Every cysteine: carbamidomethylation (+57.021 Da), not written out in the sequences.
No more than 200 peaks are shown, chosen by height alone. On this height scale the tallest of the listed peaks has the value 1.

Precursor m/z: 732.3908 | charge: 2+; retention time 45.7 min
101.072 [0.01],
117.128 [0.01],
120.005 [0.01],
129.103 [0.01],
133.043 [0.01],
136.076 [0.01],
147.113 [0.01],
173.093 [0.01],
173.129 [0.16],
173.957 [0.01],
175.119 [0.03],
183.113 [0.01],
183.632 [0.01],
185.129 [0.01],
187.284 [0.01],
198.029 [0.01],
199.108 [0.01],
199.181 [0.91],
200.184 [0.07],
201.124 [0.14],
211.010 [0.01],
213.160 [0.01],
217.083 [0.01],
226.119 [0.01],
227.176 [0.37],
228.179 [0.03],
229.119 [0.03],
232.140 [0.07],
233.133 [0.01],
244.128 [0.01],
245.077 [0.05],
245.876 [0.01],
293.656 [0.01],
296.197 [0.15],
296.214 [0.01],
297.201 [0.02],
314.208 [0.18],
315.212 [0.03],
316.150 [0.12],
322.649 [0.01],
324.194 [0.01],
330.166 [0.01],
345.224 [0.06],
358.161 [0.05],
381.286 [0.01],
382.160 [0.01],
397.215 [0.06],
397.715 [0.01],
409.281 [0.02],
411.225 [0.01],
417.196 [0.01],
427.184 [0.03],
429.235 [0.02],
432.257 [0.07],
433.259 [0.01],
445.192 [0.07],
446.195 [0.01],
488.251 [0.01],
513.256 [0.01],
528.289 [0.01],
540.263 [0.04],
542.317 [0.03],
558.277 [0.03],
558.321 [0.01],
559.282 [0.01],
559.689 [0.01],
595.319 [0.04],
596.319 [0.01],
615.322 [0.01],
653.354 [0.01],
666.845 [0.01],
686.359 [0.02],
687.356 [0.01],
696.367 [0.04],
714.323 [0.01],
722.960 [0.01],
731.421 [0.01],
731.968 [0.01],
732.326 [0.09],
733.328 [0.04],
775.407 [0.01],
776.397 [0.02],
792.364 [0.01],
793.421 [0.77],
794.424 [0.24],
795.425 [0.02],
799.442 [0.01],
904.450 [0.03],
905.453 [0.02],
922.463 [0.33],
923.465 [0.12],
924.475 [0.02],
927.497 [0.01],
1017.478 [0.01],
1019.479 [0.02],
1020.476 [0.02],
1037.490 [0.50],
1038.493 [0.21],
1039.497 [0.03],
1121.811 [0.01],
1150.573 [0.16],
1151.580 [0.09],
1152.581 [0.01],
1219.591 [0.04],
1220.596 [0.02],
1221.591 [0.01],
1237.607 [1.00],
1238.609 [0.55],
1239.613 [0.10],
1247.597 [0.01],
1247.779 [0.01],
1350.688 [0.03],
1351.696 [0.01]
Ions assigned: y1 +R 175.119; y2 +G 232.140; y3 +I 345.224; y4 +S 432.257; y5 +Y 595.319; y6 +T 696.367; y7 +P 793.421; y7++ 397.215; y8 +E 922.463; y9 +D 1037.490; y10 +L 1150.573; y11 +S 1237.607; y12 +I 1350.688; b2 +II 227.176; b3 +S 314.208; b5 +LD 542.317; y7-H2O 775.407; y7-NH3 776.397; y8-H2O 904.450; y9-H2O 1019.479; y11-H2O 1219.591; y12-H2O++ 666.845; b3-H2O 296.197; b4-H2O 409.281; b6-H2O 653.354; a2 199.181; internal-IS-CO 173.129; internal-IS-H2O 183.113; internal-PT 199.108; internal-IS 201.124; internal-DE-CO 217.083; internal-LD 229.119; internal-DE 245.077; internal-SLD 316.150; internal-LDE 358.161; internal-ISLD 429.235; internal-SLDE 445.192; imm(Y) 136.076; a2 iso1 200.184; b2 iso1 228.179; b3-H2O iso1 297.201; b3 iso1 315.212; y7++ iso1 397.715; y4 iso1 433.259; internal-SLDE iso1 446.195; y5 iso1 596.319; y7 iso1 794.424; y7 iso2 795.425; y8-H2O iso1 905.453; y8 iso1 923.465; y8 iso2 924.475; y9-H2O iso1 1020.476; y9 iso1 1038.493; y9 iso2 1039.497; y10 iso1 1151.580; y10 iso2 1152.581; y11-H2O iso1 1220.596; y11-H2O iso2 1221.591; y11 iso1 1238.609; y11 iso2 1239.613; y12 iso1 1351.696
Top hit: IISLDEPTYSIGR, probability 0.99
Mods: none | Elemental formula: C65H106N16O22 | Precursor error: +0.2 ppm | Backbone bonds with an ion: 12 of 12 | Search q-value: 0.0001 | Taxon: Synechocystis sp.

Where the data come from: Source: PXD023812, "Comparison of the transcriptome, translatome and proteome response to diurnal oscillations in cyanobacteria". The origin of the sample is Synechocystis sp. PCC 6803 substr. GT-I. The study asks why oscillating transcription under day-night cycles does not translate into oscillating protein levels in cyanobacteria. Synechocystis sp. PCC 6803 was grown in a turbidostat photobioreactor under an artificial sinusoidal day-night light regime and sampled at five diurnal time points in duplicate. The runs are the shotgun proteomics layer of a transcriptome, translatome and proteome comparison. Sample conditions: strain: PCC 6803 substrain GT-I; material: cells; medium: BG-11; setting: turbidostat photobioreactor, artificial day-night light regime, 7% CO2. Proteins were cut into peptides with trypsin. Spectra were acquired by HCD fragmentation; the instrument was Q Exactive HF.